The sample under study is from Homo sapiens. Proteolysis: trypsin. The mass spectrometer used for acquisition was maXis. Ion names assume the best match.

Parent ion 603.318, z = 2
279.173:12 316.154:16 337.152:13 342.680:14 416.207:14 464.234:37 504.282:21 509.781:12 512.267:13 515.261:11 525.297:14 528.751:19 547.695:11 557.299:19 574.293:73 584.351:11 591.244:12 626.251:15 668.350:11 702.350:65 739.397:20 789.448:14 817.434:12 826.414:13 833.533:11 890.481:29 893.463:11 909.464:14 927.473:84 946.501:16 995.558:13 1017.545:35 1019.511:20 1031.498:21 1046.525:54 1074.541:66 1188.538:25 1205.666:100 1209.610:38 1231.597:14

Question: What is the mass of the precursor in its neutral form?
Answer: 1204.621 Da. Working: subtract the proton mass 1.00728 from the m/z, then multiply by 2.

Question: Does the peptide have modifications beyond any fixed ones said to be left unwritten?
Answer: No, none.

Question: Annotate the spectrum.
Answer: 279.173 [y2] | 342.680 [b7-H2O^2+] | 464.234 [b9^2+] | 504.282 [y4] | 574.293 [b6] | 702.350 [b7] | 909.464 [b9-H2O] | 927.473 [b9] | 946.501 [y8] | 1017.545 [y9] | 1074.541 [b10]

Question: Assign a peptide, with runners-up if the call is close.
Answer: {"TSAGTRQPQFI": "99%"}

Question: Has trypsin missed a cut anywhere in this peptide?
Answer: After R6; 1 in total.

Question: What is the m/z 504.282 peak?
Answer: The signal at m/z 504.282 is annotated y4: the last 4 residues (PQFI), charge 1+.